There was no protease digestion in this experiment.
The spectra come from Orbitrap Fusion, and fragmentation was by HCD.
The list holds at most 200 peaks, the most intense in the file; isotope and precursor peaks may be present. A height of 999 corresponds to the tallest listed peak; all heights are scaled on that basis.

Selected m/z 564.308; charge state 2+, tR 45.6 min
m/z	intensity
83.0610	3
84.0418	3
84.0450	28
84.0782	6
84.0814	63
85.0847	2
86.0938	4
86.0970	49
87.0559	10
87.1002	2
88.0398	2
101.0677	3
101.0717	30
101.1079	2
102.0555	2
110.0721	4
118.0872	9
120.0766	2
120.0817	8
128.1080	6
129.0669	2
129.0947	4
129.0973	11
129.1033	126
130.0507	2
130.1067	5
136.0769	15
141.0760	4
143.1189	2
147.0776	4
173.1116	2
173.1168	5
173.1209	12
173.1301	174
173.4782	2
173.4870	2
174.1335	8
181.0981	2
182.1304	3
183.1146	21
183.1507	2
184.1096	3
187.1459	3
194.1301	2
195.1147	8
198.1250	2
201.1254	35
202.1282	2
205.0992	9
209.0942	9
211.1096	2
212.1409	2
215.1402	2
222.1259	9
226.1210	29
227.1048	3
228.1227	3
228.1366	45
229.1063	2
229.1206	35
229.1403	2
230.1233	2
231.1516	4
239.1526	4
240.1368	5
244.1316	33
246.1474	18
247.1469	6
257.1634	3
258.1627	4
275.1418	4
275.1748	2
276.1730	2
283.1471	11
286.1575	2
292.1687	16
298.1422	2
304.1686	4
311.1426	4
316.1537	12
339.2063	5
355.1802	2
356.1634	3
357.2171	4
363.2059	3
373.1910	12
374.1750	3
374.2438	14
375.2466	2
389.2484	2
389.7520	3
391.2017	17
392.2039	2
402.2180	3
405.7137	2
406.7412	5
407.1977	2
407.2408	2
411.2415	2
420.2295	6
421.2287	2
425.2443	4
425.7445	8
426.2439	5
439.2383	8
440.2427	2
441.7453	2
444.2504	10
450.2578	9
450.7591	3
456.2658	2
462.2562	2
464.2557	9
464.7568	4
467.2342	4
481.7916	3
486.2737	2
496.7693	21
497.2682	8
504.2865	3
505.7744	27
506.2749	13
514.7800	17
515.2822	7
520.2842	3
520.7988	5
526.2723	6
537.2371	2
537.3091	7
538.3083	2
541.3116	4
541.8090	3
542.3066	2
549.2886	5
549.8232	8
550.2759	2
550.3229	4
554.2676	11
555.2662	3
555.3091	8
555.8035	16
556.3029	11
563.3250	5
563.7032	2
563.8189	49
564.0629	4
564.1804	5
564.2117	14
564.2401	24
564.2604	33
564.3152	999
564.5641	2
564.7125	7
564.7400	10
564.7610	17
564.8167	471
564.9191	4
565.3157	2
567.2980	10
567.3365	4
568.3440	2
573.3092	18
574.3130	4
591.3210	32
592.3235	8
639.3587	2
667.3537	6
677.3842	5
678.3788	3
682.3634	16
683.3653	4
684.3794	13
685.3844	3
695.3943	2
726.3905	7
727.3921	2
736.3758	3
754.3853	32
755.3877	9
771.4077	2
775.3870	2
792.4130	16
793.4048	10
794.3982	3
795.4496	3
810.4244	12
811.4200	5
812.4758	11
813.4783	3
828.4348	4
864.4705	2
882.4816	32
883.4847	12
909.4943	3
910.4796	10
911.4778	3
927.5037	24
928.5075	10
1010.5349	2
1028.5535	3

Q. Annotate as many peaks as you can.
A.
* 564.3152 = prec^2+
* 173.1301 = a2
* 84.0814 = K-NH3 immonium
* 86.0970 = L/I immonium
* 228.1366 = y2-H2O
* 229.1206 = y2-NH3
* 201.1254 = b2
* 244.1316 = internal DK
* 754.3853 = b6
* 591.3210 = b5
* 882.4816 = b7
* 101.0717 = Q immonium
* 84.0450 = Q-NH3 immonium
* 505.7744 = b8^2+
* 927.5037 = y7
* 496.7693 = b8-H2O^2+
* 183.1146 = b2-H2O
* 246.1474 = y2
* 573.3092 = b5-H2O
* 391.2017 = internal DKF
* 292.1687 = internal YK
* 555.8035 = prec-NH3^2+
* 136.0769 = Y immonium
* 374.2438 = y3
* 506.2749 = b8^2+ M+1
* 684.3794 = y5
* 316.1537 = b3
* 883.4847 = b7 M+1
* 556.3029 = prec-NH3^2+ M+1
* 554.2676 = internal DKFY
* 283.1471 = internal FY-CO
* 812.4758 = y6
* 910.4796 = y7-NH3
* 444.2504 = b4
* 928.5075 = y7 M+1
* 567.2980 = internal FYKQ
* 755.3877 = b6 M+1
* 118.0872 = y1
* 464.2557 = y7^2+
* 174.1335 = a2 M+1
* 120.0817 = F immonium
* 439.2383 = internal KFY
* 497.2682 = b8-H2O^2+ M+1
* 592.3235 = b5 M+1
* 555.3091 = prec-H2O^2+
* 537.3091 = y4
* 726.3905 = a6
* 667.3537 = y5-NH3
* 420.2295 = internal YKQ
* 563.3250 = a5
* 406.7412 = y6^2+
* 520.7988 = y8^2+
* 357.2171 = y3-NH3
* 574.3130 = b5-H2O M+1
* 567.3365 = internal KFYK
* 311.1426 = internal FY
* 464.7568 = y7^2+ M+1
* 520.2842 = y4-NH3
* 736.3758 = b6-H2O
* 813.4783 = y6 M+1
* 257.1634 = internal KQ
* 555.2662 = internal DKFY M+1
* 795.4496 = y6-NH3
* 909.4943 = y7-H2O
* 504.2865 = internal LDKF
* 685.3844 = y5 M+1
* 911.4778 = y7-NH3 M+1
* 230.1233 = y2-NH3 M+1
* 88.0398 = D immonium
* 101.1079 = K immonium
* 392.2039 = internal DKF M+1
* 421.2287 = internal YKQ M+1
* 441.7453 = b7^2+
* 440.2427 = internal KFY M+1
* 538.3083 = y4 M+1
* 568.3440 = internal KFYK M+1
* 229.1403 = y2-H2O M+1
* 727.3921 = a6 M+1
* 375.2466 = y3 M+1
* 87.1002 = L/I immonium M+1
* 864.4705 = b7-H2O
* 202.1282 = b2 M+1
* 85.0847 = K-NH3 immonium M+1
* 1010.5349 = b8
* 276.1730 = internal KF
* 407.2408 = y6^2+ M+1
* 298.1422 = b3-H2O

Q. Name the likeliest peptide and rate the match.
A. SLDKFYKQV
Assignment confidence: confident

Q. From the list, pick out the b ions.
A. b2, b3, b4, b5, b6, b7 and b8.

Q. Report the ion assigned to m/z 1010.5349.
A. m/z 1010.5349 represents b8, namely the first 8 residues (SLDKFYKQ), charge 1+.